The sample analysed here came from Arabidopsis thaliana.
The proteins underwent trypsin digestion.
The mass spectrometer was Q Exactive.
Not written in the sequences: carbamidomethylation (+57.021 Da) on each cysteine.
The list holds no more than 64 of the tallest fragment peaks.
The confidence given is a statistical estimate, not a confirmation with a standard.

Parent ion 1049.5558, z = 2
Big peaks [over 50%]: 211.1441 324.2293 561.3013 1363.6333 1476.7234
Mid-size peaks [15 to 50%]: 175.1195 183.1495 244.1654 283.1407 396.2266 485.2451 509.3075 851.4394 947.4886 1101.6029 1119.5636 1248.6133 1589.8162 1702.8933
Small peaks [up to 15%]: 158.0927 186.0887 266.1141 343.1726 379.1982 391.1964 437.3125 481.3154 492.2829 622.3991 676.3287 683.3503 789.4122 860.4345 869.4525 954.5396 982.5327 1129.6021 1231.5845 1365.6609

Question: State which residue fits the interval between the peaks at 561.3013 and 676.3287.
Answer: Subtraction gives 115.0274, which matches the residue mass of aspartate (D) (115.0269).

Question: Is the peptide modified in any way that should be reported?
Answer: Nope.

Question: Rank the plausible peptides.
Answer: NAPILILDEATSALDAVSER, probability 99%

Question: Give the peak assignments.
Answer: y1+ = 175.1195, y3+ = 391.1964, y5+ = 561.3013, y6+ = 676.3287, y7+ = 789.4122, y9+ = 947.4886, y11+ = 1119.5636, y12+ = 1248.6133, y13+ = 1363.6333, y14+ = 1476.7234, y15+ = 1589.8162, y16+ = 1702.8933, b2+ = 186.0887, b3+ = 283.1407, b4+ = 396.2266, b5+ = 509.3075, b6+ = 622.3991, y12-NH3+ = 1231.5845, b3-NH3+ = 266.1141, b4-NH3+ = 379.1982, b5-NH3+ = 492.2829, a2+ = 158.0927, a5+ = 481.3154, PI-CO internal = 183.1495, PI internal = 211.1441, PIL internal = 324.2293, PILI internal = 437.3125

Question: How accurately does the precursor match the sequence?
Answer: We calculate m/z 1049.5550, so the error is +0.8 ppm.